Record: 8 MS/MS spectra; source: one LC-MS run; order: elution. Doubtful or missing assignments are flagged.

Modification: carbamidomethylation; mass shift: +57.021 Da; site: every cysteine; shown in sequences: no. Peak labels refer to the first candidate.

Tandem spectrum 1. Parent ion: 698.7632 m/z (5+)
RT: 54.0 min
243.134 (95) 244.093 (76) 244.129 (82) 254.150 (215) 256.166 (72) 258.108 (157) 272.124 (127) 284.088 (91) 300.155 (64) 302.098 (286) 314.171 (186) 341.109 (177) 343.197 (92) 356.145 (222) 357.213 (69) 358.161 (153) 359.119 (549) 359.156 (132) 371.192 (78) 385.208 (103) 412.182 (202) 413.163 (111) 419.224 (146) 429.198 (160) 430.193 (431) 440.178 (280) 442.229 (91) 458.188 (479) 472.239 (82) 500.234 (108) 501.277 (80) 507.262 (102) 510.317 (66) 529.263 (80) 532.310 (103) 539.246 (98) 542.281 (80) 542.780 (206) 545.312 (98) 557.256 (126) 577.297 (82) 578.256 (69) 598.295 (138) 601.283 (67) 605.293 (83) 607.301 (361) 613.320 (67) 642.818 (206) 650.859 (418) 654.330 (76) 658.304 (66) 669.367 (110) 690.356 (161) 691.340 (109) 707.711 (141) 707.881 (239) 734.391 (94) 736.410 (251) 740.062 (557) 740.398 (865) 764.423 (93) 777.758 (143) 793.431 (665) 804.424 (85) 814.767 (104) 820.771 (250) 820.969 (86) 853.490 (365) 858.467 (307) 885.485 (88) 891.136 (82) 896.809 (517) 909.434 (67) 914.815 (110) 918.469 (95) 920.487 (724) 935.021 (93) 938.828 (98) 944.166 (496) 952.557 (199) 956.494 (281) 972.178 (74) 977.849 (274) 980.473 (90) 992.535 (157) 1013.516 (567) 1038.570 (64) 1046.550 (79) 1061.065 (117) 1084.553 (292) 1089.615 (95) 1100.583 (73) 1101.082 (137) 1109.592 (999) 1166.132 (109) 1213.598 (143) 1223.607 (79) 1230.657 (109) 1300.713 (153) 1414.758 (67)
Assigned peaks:
ion	m/z
y_5	419.224
y_6	532.310
y_7	669.367
y_8	740.398
y_9	853.490
y_10	952.557
y_11	1089.615
y_11^2	545.312
y_13	1300.713
y_13^2	650.859
y_14	1414.758
y_14^2	707.881
y_15^2	764.423
y_16^2	820.969
y_17^2	885.485
y_18^2	935.021
y_19^2	992.535
y_20^2	1061.065
y_20^3	707.711
y_21^2	1109.592
y_21^3	740.062
y_22^2	1166.132
y_22^3	777.758
y_23^2	1230.657
y_23^3	820.771
y_24^3	858.467
y_25^3	896.809
y_26^3	920.487
y_27^3	944.166
y_28^3	977.849
b_3	302.098
b_4	359.119
b_5	458.188
b_6	557.256
b_7	658.304
y_3-NH3	244.129
y_21-H2O^2	1100.583
y_21-NH3^2	1101.082
b_3-H2O	284.088
b_4-H2O	341.109
b_5-H2O	440.178
b_6-H2O	539.246
a_5	430.193
a_6	529.263
int. IE	243.134
int. GEG	244.093
int. GVV	256.166
int. AAD	258.108
int. ADI	300.155
int. VTAA	343.197
int. GVVT	357.213
int. DIE	358.161
int. TAAD	359.156
int. AADI	371.192
int. EGVV	385.208
int. ADIE	429.198
int. PHDVE	578.256
int. PHDVEI	691.340
Sequence: DGEGVVTAADIELPHDVEIINPNHVIAHLSAGGK picked at isotope +2
Estimated confidence: near certain, 99%
Protein: DNA-directed RNA polymerase subunit alpha (rpoA, Q0K645)
Precursor neutral mass: 3488.780 Da (M+2 peak)

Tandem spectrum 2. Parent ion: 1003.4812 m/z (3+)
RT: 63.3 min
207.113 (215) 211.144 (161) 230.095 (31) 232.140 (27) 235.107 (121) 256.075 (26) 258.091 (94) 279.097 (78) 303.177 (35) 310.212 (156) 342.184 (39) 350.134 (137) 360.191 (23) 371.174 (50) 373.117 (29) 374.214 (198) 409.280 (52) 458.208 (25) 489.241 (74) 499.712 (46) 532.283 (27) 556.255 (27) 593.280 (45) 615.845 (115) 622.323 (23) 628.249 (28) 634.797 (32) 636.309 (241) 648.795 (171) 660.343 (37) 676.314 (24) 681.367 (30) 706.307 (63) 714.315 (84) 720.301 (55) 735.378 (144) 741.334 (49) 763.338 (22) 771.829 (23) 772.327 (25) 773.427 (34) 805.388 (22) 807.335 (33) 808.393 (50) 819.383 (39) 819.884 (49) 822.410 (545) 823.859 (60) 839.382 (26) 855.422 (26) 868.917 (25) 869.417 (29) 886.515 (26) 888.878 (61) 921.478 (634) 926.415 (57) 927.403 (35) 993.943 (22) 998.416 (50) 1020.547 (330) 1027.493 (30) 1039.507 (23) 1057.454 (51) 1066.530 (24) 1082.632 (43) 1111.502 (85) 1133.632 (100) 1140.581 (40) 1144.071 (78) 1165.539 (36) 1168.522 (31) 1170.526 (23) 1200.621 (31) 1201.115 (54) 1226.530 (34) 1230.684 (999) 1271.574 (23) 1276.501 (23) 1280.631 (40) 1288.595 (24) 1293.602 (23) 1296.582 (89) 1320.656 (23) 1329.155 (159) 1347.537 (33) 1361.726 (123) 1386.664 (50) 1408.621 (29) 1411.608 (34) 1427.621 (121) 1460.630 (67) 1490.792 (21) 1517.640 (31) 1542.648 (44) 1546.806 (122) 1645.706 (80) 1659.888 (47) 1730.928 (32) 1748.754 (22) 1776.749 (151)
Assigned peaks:
ion	m/z
y_2	232.140
y_3	303.177
y_4	374.214
y_5	489.241
y_6	636.309
y_7	735.378
y_8	822.410
y_9	921.478
y_10	1020.547
y_11	1133.632
y_12	1230.684
y_12^2	615.845
y_13	1361.726
y_13^2	681.367
y_15	1546.806
y_16	1659.888
y_17	1730.928
y_22^2	1144.071
y_23^2	1200.621
y_24^2	1280.631
y_25^2	1329.155
y_26^2	1386.664
b_2	235.107
b_3	350.134
b_6	720.301
b_7	807.335
b_11	1276.501
b_12	1347.537
b_13	1460.630
b_14	1517.640
b_15	1645.706
b_16	1776.749
b_16^2	888.878
b_18^2	993.943
y_8-NH3	805.388
a_2	207.113
a_16	1748.754
int. PL	211.144
int. PC-CO	230.095
int. PC	258.091
int. YD	279.097
int. PLV	310.212
int. MPL	342.184
int. PCL	371.174
int. DPC	373.117
int. PLVV	409.280
int. PCLS	458.208
y_23^2+i	1201.115
Sequence: AYDPCLSCATHALGQMPLVVSVFDAAGR picked at isotope +2
Estimated confidence: near certain, 99%
Protein: NAD-reducing hydrogenase HoxS subunit beta (hoxH, P22320)
Precursor neutral mass: 3007.422 Da (M+2 peak)

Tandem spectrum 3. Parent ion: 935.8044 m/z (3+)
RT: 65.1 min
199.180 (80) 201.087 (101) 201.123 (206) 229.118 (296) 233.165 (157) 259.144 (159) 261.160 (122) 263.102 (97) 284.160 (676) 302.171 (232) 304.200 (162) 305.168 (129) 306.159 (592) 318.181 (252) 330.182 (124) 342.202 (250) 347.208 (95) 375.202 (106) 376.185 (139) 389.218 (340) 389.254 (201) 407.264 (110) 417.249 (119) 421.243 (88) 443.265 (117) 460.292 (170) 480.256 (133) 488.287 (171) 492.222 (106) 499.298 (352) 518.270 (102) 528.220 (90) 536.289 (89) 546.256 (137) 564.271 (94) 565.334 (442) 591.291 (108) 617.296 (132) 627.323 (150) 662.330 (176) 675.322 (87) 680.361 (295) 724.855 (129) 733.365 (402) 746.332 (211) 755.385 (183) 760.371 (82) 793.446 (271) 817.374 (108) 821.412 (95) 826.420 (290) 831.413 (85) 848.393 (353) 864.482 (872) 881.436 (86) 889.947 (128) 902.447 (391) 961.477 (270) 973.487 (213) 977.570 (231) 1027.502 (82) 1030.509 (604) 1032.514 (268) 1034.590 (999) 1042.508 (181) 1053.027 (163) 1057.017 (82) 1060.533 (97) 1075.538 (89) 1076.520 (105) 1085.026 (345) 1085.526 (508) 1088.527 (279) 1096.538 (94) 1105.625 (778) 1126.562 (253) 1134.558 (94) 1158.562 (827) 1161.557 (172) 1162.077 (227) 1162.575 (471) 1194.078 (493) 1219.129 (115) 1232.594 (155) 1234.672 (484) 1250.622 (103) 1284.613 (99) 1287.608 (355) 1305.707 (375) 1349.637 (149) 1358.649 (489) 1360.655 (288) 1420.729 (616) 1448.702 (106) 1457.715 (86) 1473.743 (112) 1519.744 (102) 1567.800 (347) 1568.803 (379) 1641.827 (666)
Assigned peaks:
ion	m/z
y_2	306.159
y_4	492.222
y_5	591.291
y_6	662.330
y_7	733.365
y_8	848.393
y_9	961.477
y_10	1032.514
y_11	1161.557
y_12	1232.594
y_14	1360.655
y_15	1473.743
y_17	1641.827
y_17^2	821.412
y_18^2	889.947
y_22^2	1085.026
y_23^2	1158.562
y_24^2	1194.078
y_25^2	1250.622
b_4	417.249
b_5	488.287
b_11	1162.575
y_18-NH3^2	881.436
y_22-CH4SO^2	1053.027
y_22-NH3^2	1076.520
y_23-CH4SO^2	1126.562
y_24-CH4SO^2	1162.077
a_4	389.254
a_5	460.292
int. GFL	318.181
int. GFLA	389.218
y_22^2+i	1085.526
Sequence: VGFLAFGSM[Oxidation]VHPALGAAEALDAAVADMR picked at isotope +2
Estimated confidence: near certain, 99%
Protein: 1-deoxy-D-xylulose-5-phosphate synthase (dxs, Q0K860)
Precursor neutral mass: 2804.391 Da (M+2 peak)

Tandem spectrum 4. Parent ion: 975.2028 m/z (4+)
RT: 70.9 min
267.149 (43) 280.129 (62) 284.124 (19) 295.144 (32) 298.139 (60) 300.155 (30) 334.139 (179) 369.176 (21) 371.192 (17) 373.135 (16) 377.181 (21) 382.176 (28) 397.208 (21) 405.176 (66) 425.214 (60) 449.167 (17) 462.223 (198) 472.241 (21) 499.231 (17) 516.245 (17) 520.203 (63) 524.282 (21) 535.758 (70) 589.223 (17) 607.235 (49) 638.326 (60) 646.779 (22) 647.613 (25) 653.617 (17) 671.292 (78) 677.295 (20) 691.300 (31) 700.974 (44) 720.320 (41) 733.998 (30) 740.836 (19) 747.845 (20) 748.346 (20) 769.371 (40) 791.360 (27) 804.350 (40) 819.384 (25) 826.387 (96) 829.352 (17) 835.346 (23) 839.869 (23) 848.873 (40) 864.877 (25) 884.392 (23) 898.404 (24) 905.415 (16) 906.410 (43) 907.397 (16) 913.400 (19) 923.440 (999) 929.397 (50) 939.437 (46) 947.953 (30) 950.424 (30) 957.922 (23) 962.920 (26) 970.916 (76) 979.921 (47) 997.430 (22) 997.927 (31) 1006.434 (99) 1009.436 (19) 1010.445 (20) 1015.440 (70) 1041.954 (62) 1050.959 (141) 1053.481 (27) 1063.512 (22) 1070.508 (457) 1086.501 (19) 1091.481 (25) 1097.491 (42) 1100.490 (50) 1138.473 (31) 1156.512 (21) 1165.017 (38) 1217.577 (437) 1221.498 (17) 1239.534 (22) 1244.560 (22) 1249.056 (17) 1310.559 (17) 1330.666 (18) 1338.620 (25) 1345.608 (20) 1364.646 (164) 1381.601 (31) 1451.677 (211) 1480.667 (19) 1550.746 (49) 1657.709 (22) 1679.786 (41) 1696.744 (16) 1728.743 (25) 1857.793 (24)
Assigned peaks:
ion	m/z
y_3	425.214
y_4	524.282
y_5	638.326
y_6	769.371
y_7	826.387
y_8	923.440
y_8^2	462.223
y_9	1070.508
y_9^2	535.758
y_10	1217.577
y_11	1364.646
y_12	1451.677
y_13	1550.746
y_14	1679.786
b_3	334.139
b_4	405.176
b_5	520.203
b_6	607.235
b_7	720.320
b_8	835.346
y_8-NH3	906.410
y_9-NH3	1053.481
b_6-H2O	589.223
a_4	377.181
int. FF-CO	267.149
int. FF	295.144
int. IDA	300.155
int. AAVE	371.192
int. SFF	382.176
int. DFAD	449.167
int. PGMNV	499.231
Sequence: ADFADSIDANAVH[Oxidation]GSDAAETAAVEVSFFFPGMNVYSR picked at isotope +3
Estimated confidence: very likely, 90%
Protein: Nucleoside diphosphate kinase (ndk, Q0K958)
Precursor neutral mass: 3896.782 Da (M+3 peak)

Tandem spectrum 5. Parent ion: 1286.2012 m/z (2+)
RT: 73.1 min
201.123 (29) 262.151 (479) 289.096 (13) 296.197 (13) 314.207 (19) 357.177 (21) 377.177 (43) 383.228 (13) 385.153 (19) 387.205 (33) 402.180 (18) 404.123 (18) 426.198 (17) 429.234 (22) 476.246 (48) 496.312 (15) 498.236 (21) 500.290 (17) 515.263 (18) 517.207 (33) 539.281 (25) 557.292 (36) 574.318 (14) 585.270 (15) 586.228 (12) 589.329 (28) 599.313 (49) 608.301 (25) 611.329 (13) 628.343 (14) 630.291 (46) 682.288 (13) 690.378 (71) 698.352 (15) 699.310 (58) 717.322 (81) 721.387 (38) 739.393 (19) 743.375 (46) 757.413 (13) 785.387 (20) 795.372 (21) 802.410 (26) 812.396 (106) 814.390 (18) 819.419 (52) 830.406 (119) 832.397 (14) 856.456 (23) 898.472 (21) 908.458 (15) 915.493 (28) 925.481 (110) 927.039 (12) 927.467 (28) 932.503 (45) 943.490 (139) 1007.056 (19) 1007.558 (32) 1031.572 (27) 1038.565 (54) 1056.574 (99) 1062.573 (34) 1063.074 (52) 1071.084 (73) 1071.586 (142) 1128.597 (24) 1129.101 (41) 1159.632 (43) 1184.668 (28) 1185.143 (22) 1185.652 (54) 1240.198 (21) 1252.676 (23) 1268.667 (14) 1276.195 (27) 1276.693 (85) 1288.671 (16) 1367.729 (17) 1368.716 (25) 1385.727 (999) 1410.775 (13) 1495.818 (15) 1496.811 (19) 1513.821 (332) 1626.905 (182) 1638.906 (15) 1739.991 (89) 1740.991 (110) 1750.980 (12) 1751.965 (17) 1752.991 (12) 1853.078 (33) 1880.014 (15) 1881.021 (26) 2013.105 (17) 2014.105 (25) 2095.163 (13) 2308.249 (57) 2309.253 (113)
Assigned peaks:
ion	m/z
y_2	262.151
y_3	377.177
y_4	476.246
y_5	589.329
y_6	690.378
y_7	819.419
y_8	932.503
y_9	1031.572
y_10	1159.632
y_11	1288.671
y_12	1385.727
y_13	1513.821
y_13^2	757.413
y_14	1626.905
y_15	1739.991
y_16	1853.078
y_16^2	927.039
y_17	2013.105
y_17^2	1007.056
y_18^2	1071.084
y_19^2	1128.597
y_20^2	1185.143
b_2	201.123
b_3	314.207
b_4	429.234
b_5	557.292
b_6	717.322
b_7	830.406
b_8	943.490
b_9	1056.574
b_10	1184.668
b_12	1410.775
b_15	1750.980
b_16	1880.014
b_20	2308.249
y_13-H2O	1495.818
y_18-NH3^2	1062.573
b_3-H2O	296.197
b_5-H2O	539.281
b_6-H2O	699.310
b_7-H2O	812.396
b_8-H2O	925.481
b_9-H2O	1038.565
a_7	802.410
a_8	915.493
precursor-H2O^2	1276.195
precursor-NH3^2	1276.693
int. QC	289.096
int. LDQ	357.177
int. CLL	387.205
int. QCL	402.180
int. DQC	404.123
int. CLLL	500.290
int. QCLL	515.263
int. LDQC	517.207
y_17^2+i	1007.558
y_18-NH3^2+i	1063.074
y_18^2+i	1071.586
y_19^2+i	1129.101
y_20^2+i	1185.652
y_13-H2O+i	1496.811
y_15+i	1740.991
b_16+i	1881.021
y_17+i	2014.105
b_20+i	2309.253
Sequence: SLLDQCLLLKPEQVIETIVDSR picked at isotope +2
Estimated confidence: near certain, 99%
Protein: NAD-reducing hydrogenase HoxS subunit alpha (hoxF, P22317)
Precursor neutral mass: 2570.388 Da (M+2 peak)

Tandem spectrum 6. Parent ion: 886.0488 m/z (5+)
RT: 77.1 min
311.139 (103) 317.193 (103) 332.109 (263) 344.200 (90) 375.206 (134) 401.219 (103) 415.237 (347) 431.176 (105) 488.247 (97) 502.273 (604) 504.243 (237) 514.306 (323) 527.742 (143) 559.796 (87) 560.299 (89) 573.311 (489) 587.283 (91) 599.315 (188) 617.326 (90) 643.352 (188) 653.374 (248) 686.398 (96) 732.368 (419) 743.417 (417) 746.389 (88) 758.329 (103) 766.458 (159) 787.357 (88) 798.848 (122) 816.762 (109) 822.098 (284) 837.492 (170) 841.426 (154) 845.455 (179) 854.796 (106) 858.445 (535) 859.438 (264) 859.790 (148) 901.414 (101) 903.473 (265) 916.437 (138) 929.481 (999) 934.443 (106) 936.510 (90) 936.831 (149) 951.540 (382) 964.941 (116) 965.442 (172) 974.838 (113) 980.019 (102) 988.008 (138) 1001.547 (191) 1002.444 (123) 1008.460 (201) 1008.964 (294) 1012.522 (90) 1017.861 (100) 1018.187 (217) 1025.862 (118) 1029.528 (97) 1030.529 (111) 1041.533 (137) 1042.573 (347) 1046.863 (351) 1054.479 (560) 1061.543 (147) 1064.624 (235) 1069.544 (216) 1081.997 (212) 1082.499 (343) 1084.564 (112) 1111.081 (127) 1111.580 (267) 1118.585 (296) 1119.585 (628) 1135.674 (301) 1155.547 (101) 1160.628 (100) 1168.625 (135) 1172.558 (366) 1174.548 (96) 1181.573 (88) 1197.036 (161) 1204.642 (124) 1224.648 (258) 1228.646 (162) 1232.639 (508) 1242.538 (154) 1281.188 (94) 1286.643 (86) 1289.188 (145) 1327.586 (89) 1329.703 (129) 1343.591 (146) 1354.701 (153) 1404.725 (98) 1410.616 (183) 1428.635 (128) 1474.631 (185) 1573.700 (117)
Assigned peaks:
ion	m/z
y_5	653.374
y_6	766.458
y_7	837.492
y_8	951.540
y_9	1064.624
y_10	1135.674
y_17^2	980.019
y_18^2	1061.543
y_19^2	1111.081
y_20^2	1160.628
y_22^2	1224.648
y_22^3	816.762
y_23^2	1281.188
y_24^2	1354.701
y_24^3	903.473
y_26^3	974.838
y_27^3	1017.861
y_28^3	1046.863
y_29^3	1084.564
b_4	415.237
b_5	514.306
b_6	643.352
b_11	1172.558
b_8-H2O	841.426
b_11-NH3	1155.547
int. SED	332.109
int. VLM	344.200
int. SEDV	431.176
y_27^3+i	1018.187
y_19^2+i	1111.580
Sequence: AVLMVESEANQLSEDVM[Oxidation]LGAVVYGHEQMQIAINAIHELVR picked at isotope +3
Estimated confidence: likely, 65%
Lower-ranked matches: AVLMVESEANQLSEDVMLGAVVYGHEQM[Oxidation]QIAINAIHELVR picked at isotope +3 - long shot, 35%
The peaks do not settle the modification site.
Protein: Polyribonucleotide nucleotidyltransferase (pnp, Q0KCT4)
Precursor neutral mass: 4425.208 Da (M+3 peak)

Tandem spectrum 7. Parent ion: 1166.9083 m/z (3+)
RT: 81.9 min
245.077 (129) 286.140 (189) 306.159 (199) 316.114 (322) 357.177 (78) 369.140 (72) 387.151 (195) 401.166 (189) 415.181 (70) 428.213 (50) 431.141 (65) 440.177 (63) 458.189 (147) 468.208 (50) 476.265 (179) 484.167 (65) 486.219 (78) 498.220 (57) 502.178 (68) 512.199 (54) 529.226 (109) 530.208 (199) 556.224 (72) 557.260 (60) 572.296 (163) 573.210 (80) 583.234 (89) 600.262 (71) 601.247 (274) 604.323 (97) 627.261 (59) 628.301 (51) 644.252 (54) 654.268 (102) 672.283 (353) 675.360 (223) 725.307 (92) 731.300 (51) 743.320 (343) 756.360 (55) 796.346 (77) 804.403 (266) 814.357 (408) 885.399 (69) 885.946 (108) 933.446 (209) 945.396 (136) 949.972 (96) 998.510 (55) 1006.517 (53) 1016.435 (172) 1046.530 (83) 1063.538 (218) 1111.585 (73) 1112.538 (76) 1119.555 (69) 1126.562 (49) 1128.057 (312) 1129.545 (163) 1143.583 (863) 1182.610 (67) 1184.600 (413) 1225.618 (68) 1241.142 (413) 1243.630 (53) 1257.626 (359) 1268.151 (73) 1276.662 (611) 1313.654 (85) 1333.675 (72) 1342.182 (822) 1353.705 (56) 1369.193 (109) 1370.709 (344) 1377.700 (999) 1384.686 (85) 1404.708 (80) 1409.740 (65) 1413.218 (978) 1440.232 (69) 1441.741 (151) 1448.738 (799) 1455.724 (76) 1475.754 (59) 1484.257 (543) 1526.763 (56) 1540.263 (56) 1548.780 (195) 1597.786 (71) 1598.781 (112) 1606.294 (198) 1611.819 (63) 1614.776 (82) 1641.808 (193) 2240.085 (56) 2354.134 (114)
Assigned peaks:
ion	m/z
y_2	306.159
y_4	476.265
y_5	604.323
y_6	675.360
y_7	804.403
y_8	933.446
y_9	1046.530
y_10	1143.583
y_10^2	572.296
y_11	1257.626
y_12	1370.709
y_14	1614.776
y_15^2	885.946
y_16^2	949.972
y_17^2	1006.517
y_18^2	1063.538
y_19^2	1128.057
y_20^2	1184.600
y_21^2	1241.142
y_22^2	1276.662
y_23^2	1342.182
y_24^2	1377.700
y_25^2	1413.218
y_26^2	1448.738
y_27^2	1484.257
y_28^2	1548.780
y_29^2	1606.294
y_30^2	1641.808
b_3	286.140
b_4	401.166
b_5	530.208
b_6	601.247
b_7	672.283
b_8	743.320
b_9	814.357
b_10	945.396
b_11	1016.435
b_16	1598.781
b_21	2240.085
b_22	2354.134
y_10-NH3	1126.562
y_22-NH3^2	1268.151
y_23-NH3^2	1333.675
y_24-NH3^2	1369.193
y_25-NH3^2	1404.708
y_26-NH3^2	1440.232
y_27-NH3^2	1475.754
y_28-NH3^2	1540.263
y_29-NH3^2	1597.786
b_5-H2O	512.199
b_6-H2O	583.234
b_7-H2O	654.268
b_8-H2O	725.307
b_9-H2O	796.346
int. DE	245.077
int. ADE	316.114
int. IEN	357.177
int. ADEA	387.151
int. VADE	415.181
int. EEAQ	458.189
Sequence: DVADEAAAAMALIENIQREDLNPLEEAQGIMR picked at isotope +2
Estimated confidence: near certain, 99%
Protein: Chromosome partitioning protein ParB (parB4, Q0K5L9)
Precursor neutral mass: 3497.703 Da (M+2 peak)

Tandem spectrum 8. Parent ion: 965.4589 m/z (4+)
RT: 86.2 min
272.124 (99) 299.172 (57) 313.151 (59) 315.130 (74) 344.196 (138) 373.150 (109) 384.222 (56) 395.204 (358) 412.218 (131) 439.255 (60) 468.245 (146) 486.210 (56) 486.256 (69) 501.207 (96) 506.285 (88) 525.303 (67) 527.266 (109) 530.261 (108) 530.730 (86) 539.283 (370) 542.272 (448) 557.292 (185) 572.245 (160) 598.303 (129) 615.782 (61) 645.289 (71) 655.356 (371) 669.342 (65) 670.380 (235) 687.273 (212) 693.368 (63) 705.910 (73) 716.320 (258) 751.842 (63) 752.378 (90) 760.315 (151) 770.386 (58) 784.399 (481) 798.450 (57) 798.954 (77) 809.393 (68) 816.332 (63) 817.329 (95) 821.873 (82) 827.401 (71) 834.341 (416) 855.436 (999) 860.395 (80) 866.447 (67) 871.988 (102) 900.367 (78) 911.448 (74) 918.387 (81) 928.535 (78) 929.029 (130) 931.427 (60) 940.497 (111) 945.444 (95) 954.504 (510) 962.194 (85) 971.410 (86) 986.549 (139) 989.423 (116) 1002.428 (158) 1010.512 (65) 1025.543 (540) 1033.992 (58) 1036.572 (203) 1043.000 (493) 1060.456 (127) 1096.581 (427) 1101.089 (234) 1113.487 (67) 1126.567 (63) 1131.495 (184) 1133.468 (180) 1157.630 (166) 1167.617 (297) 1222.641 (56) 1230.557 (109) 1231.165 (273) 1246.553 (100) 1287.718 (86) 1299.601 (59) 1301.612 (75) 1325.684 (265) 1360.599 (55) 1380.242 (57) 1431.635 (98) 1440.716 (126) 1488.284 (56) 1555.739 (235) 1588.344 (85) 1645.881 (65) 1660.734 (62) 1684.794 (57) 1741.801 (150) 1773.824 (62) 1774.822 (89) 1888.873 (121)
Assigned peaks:
ion	m/z
y_3	395.204
y_4	542.272
y_5	655.356
y_6	784.399
y_7	855.436
y_8	954.504
y_9	1025.543
y_10	1096.581
y_11	1167.617
y_13	1325.684
y_14	1440.716
y_15	1555.739
y_16	1684.794
y_17	1741.801
y_18	1888.873
y_20^2	1043.000
b_3	373.150
b_4	501.207
b_5	572.245
b_6	687.273
b_7	834.341
b_9	1002.428
b_10	1133.468
b_11	1246.553
b_12	1360.599
b_13	1431.635
b_16	1660.734
b_17	1773.824
y_20-H2O^2	1033.992
b_7-H2O	816.332
int. LNA	299.172
int. DQA	315.130
int. PVF	344.196
int. PAMLN	527.266
int. PVFGE	530.261
int. PAMLNA	598.303
int. PVFGEN[Deamidated]	645.289
b_7-H2O+i	817.329
b_17+i	1774.822
Sequence: AWDQADFPAMLNAATGLPVFGEN[Deamidated]DGTAAAVAELFYGR picked at isotope +1
Estimated confidence: very likely, 90%
Protein: ROK family protein (frcR, Q0K140)
Precursor neutral mass: 3857.806 Da (M+1 peak)

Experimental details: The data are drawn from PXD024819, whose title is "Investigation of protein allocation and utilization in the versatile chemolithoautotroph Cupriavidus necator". The sample is from Cupriavidus necator H16. The sample: strain: H16 (DSM 428); genome: GCA_000009285.2; material: whole cells; setting: chemostat steady state; medium: minimal medium, ammonium limitation (fructose carbon source); dilution rate: 0.20 per hour. The proteins were cleaved with trypsin. Run on Q Exactive HF, fragmented with HCD.